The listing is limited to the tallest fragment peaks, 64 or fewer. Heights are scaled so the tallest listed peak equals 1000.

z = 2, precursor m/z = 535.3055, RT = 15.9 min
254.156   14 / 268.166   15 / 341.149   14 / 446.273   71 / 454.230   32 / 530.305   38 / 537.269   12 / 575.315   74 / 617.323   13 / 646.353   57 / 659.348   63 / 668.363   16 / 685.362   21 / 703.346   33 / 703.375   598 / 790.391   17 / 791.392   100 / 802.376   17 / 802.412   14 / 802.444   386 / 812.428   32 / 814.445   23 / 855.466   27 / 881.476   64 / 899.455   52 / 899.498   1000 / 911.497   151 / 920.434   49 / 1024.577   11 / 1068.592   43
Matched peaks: 268.166 = b2; 446.273 = y4; 454.230 = int(PVGAE); 575.315 = y5; 646.353 = y6; 685.362 = y7-H2O; 703.375 = y7; 802.444 = y8; 881.476 = y9-H2O; 899.498 = y9
Likeliest peptide: [+57.0215]-IPVGAETLGR (fairly confident)
Modifications: carbamidomethylation on the N-terminus
Chemical formula: C46H80N14O15
Calculated monoisotopic mass: 1068.5928 Da
Precursor mass error: +3.4 ppm
Matched intensity: 76%
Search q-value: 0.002
Measured neutral mass: 1068.596 Da
Stretches of unproven order: T7-R10

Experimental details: Enzymatic digestion was performed using trypsin. Instrument: timsTOF Pro.